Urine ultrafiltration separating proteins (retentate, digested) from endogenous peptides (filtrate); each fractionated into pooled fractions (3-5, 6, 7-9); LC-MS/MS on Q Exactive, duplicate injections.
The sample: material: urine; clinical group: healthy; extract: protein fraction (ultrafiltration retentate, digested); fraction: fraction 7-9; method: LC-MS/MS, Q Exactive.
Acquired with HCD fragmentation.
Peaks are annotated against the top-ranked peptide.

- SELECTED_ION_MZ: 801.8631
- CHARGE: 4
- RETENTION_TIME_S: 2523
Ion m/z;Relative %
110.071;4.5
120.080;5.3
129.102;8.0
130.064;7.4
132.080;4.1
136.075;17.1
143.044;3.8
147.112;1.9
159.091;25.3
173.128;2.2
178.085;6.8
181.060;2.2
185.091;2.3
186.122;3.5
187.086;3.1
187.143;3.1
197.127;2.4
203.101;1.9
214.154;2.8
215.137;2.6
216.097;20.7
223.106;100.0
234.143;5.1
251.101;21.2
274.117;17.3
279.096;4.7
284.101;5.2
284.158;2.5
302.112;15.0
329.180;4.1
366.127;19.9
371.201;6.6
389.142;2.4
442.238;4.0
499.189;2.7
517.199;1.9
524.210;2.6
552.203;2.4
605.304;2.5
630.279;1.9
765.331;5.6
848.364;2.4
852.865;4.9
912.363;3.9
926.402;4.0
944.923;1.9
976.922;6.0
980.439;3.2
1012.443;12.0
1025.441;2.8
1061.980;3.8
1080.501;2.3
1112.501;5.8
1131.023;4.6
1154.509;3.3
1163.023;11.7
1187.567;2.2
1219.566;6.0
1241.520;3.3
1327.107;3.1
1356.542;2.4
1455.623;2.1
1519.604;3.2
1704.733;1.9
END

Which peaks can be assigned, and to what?
110.07 (imm(H)), 120.08 (imm(F)), 129.10 (y1-H2O), 136.08 (imm(Y)), 147.11 (y1), 159.09 (imm(W)), 185.09 (int. TT-H2O), 186.12 (int. GK), 187.14 (int. IT-CO), 197.13 (int. IT-H2O), 203.10 (int. TT), 215.14 (int. IT), 216.10 (int. SQ), 223.11 (a2), 234.14 (y2), 251.10 (b2), 274.12 (int. WS), 279.10 (int. YD), 302.11 (int. DW), 329.18 (int. SQI), 366.13 (b3), 371.20 (y3), 389.14 (int. DWS), 442.24 (y4), 517.20 (int. DWSQ), 524.21 (a4), 552.20 (b4), 605.30 (y5), 765.33 (y6), 848.36 (y7-CH4SO), 852.87 (y14²⁺), 912.36 (y7), 926.40 (y15²⁺), 944.92 (y16-CH4SO²⁺), 976.92 (y16²⁺), 980.44 (y17-CH4SO²⁺), 1012.44 (y17²⁺), 1025.44 (y8), 1061.98 (y18²⁺), 1080.50 (y19-CH4SO²⁺), 1112.50 (y19²⁺), 1131.02 (y20-CH4SO²⁺), 1163.02 (y20²⁺), 1187.57 (y21-CH4SO²⁺), 1219.57 (y21²⁺), 1241.52 (y10), 1327.11 (y23²⁺), 1356.54 (y11), 1519.60 (y12), 1704.73 (y14)

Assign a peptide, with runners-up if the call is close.
SYDWSQITTVATFGKYDSELM(+15.99)C(+57.02)YAHSK (very high)

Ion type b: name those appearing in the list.
b2, b3 and b4.

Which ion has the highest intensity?
The signal at m/z 223.106 is annotated a2: the first 2 residues (SY), charge 1+, minus CO.

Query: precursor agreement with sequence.
Error in ppm: +0.5 (calculated m/z 801.8627).

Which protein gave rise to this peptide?
Di-N-acetylchitobiase (CTBS, Q01459), residues 72 to 98.